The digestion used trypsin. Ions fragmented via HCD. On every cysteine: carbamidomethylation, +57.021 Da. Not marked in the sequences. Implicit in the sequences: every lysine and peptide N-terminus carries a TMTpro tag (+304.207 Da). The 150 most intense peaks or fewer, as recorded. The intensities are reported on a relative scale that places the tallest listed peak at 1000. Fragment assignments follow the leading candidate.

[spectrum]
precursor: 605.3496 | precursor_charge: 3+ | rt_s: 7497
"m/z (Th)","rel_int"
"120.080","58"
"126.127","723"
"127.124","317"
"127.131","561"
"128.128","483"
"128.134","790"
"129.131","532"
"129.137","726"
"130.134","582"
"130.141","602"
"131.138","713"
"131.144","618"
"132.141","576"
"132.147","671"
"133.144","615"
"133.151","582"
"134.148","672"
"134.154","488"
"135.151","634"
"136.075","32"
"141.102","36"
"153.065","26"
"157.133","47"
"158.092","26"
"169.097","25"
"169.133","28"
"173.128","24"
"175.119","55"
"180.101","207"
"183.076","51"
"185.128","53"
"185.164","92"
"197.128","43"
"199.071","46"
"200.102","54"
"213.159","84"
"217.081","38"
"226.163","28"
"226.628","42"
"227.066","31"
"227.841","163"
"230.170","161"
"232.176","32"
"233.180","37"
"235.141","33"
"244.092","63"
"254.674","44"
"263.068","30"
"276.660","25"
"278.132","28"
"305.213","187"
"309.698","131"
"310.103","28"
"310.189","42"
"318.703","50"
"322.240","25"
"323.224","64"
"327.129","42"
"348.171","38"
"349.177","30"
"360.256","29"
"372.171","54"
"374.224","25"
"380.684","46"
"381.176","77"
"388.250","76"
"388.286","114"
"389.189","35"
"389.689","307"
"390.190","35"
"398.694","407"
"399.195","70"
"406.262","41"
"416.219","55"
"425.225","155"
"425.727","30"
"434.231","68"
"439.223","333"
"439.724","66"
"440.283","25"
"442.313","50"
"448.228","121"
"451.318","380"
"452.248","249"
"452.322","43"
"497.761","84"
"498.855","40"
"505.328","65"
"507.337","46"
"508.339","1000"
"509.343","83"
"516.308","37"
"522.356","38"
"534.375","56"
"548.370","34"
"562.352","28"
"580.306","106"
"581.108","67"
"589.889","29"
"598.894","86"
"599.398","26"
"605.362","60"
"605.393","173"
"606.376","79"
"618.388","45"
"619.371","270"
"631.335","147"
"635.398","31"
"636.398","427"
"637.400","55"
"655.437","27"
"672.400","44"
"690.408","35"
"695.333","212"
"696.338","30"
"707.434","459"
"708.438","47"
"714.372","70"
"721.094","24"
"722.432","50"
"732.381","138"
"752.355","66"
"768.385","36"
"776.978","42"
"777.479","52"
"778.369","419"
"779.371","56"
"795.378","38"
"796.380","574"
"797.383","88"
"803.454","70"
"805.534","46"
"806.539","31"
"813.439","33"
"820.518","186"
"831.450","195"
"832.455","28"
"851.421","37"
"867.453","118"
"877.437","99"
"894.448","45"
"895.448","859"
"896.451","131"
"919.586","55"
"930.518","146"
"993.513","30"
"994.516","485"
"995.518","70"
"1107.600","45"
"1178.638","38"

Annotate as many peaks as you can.
reporter at 126.127; reporter at 127.124; reporter at 127.131; reporter at 128.128; reporter at 128.134; reporter at 129.131; reporter at 129.137; reporter at 130.134; reporter at 130.141; reporter at 131.138; reporter at 131.144; reporter at 132.141; reporter at 132.147; reporter at 133.144; reporter at 133.151; reporter at 134.148; reporter at 134.154; reporter at 135.151; internal LA-CO at 157.133; internal LA at 185.128; internal VL-CO at 185.164; internal DT-H2O at 199.071; internal AQ at 200.102; internal VL at 213.159; internal DT at 217.081; y1++ at 226.163; internal QD at 244.092; y2++ at 254.674; cleaved tag at 305.213; y3-NH3++ at 310.189; y3++ at 318.703; y1+ at 451.318; b1+ at 452.248; y1+ isotope at 452.322; y2+ at 508.339; y2+ isotope at 509.343; b2-CH4SO+ at 516.308; b2+ at 580.306; y3-H2O+ at 618.388; y3-NH3+ at 619.371; b3-CH4SO+ at 631.335; y3+ at 636.398; y3+ isotope at 637.400; y4-NH3+ at 690.408; b3+ at 695.333; b3+ isotope at 696.338; y4+ at 707.434; y4+ isotope at 708.438; b4-CH4SO+ at 732.381; a4+ at 768.385; b4-H2O+ at 778.369; b4-H2O+ isotope at 779.371; b4+ at 796.380; b4+ isotope at 797.383; y5+ at 820.518; b5-CH4SO+ at 831.450; b5-CH4SO+ isotope at 832.455; a5+ at 867.453; b5-H2O+ at 877.437; b5+ at 895.448; b5+ isotope at 896.451; y6+ at 919.586; b6-CH4SO+ at 930.518; b6+ at 994.516; b6+ isotope at 995.518; b7+ at 1107.600; b8+ at 1178.638

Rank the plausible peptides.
{"M[+15.9949]QDTVVLAQGK": "99%"}